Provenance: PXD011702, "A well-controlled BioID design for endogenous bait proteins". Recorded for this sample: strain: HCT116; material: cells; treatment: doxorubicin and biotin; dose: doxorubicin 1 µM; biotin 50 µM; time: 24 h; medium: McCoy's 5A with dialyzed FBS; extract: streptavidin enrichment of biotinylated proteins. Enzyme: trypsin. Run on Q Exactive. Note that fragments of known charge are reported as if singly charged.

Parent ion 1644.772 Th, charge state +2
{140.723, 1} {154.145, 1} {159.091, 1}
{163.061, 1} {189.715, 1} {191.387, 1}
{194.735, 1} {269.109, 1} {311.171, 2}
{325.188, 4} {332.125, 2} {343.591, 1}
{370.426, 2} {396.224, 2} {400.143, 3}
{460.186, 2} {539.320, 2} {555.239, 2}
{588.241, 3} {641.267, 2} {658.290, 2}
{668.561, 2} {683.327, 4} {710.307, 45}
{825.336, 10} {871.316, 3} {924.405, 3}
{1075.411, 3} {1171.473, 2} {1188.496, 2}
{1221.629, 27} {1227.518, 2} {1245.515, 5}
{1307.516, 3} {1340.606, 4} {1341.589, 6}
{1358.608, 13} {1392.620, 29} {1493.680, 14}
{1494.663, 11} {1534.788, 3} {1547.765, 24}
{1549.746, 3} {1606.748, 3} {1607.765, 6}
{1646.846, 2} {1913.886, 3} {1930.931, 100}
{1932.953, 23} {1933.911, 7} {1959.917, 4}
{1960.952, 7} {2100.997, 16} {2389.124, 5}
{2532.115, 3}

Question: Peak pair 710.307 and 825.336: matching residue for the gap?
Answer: Observed 115.029, residue mass 115.027, matched to aspartate (D).

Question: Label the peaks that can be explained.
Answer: 159.091 immonium W | 311.171 int PNV | 325.188 int PQV | 332.125 b3+ | 396.224 int GIPQ | 400.143 y3+ | 460.186 b4+ | 539.320 int PQVIT | 555.239 int PNVDE | 588.241 b5+ | 641.267 b6-H2O+ | 710.307 y6+ | 825.336 y7+ | 871.316 b8-H2O+ | 924.405 y8+ | 1075.411 b9+ | 1171.473 b10-NH3+ | 1188.496 b10+ | 1227.518 b11-H2O+ | 1245.515 b11+ | 1340.606 b12-H2O+ | 1341.589 b12-NH3+ | 1358.608 b12+ | 1392.620 y12+ | 1493.680 y13+ | 1606.748 y14+ | 1913.886 y17-NH3+ | 1930.931 y17+

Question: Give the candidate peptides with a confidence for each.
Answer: EAMQQADDWLGIPQVITPEEIVDPNVDEH
Certainty: confident

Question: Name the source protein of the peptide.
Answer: Filamin-A (FLNA, P21333), residues 227 to 255.

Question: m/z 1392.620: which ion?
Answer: Peak m/z 1392.620 -> y12+: the last 12 residues (PEEIVDPNVDEH), charge 1+.

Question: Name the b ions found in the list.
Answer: b3, b4, b5, b9, b10, b11 and b12.